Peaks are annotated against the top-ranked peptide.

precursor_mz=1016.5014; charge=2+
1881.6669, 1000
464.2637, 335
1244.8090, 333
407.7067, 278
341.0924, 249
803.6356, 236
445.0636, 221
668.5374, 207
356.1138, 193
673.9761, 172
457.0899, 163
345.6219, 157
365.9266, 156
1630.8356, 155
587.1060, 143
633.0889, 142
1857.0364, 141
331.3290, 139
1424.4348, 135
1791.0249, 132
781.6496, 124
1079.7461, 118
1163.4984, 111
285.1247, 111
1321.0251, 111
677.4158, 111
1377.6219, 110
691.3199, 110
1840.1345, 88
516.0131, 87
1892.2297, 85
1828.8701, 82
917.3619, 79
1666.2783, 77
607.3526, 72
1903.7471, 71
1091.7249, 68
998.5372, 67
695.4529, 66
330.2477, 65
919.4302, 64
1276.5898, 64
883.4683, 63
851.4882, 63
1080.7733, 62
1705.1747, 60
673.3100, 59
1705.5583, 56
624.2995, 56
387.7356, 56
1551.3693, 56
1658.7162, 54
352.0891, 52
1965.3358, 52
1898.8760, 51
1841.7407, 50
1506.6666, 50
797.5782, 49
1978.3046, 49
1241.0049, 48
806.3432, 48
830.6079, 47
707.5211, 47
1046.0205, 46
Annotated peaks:
673.3100 y6-H2O
691.3199 y6
806.3432 y7
851.4882 b8-H2O
919.4302 y8
998.5372 b9
1163.4984 y10
1276.5898 y11
1377.6219 y12
1506.6666 y13
1828.8701 b16
Sequences that fit:
#1 DVVVLETLEDIDKDQ(+0.98)DGK	80%

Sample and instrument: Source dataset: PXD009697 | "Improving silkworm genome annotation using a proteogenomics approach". The sample was prepared from Bombyx mori. The protein sample was treated with trypsin for digestion. The instrument was LTQ Orbitrap.